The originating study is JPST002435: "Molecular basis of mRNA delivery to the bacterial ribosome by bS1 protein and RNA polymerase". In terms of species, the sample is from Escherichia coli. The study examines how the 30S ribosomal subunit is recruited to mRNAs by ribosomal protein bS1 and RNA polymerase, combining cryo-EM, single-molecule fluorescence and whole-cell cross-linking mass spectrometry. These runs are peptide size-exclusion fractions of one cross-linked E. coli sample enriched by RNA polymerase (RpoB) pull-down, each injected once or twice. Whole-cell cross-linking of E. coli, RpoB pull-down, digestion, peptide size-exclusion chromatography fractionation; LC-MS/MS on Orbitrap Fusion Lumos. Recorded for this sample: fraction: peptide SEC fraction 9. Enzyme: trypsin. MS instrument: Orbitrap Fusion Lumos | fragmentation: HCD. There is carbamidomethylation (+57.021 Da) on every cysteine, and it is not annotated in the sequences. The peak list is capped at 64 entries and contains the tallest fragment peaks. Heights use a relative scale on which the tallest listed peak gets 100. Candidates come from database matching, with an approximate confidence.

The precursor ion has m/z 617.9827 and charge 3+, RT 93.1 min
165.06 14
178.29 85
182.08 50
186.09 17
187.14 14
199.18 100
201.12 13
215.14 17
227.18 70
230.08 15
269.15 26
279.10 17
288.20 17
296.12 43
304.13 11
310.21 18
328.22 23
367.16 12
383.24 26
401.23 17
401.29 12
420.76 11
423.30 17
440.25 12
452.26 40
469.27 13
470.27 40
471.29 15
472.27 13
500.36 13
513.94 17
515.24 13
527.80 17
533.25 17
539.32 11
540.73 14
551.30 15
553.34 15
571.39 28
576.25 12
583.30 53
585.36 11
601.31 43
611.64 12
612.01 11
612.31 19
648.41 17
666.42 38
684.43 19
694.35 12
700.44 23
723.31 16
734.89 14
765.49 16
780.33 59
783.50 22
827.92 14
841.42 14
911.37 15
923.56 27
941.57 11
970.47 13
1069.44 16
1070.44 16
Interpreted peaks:
y1+	182.08
y2+	296.12
y3+	367.16
y7+	723.31
y8+	780.33
y9+	911.37
y11+	1069.44
b2+	227.18
b3+	328.22
b6+	585.36
b7+	684.43
b8+	783.50
b10+	941.57
y2-NH3+	279.10
b3-H2O+	310.21
b4-H2O+	423.30
b7-H2O+	666.42
b8-H2O+	765.49
b10-H2O+	923.56
a2+	199.18
precursor-NH3+++	612.31
internal GQ	186.09
internal IT-CO	187.14
internal IT	215.14
y11+ iso1	1070.44
Ranking:
* IITIGSVVGTMGNGGQANY	99%
Mods: none
Mass error: +3.6 ppm
Bonds covered: 11 of 18
From protein: 3-oxoacyl-[acyl-carrier-protein] reductase FabG (fabG, P0AEK2)
Location: 133-151
Species: Escherichia coli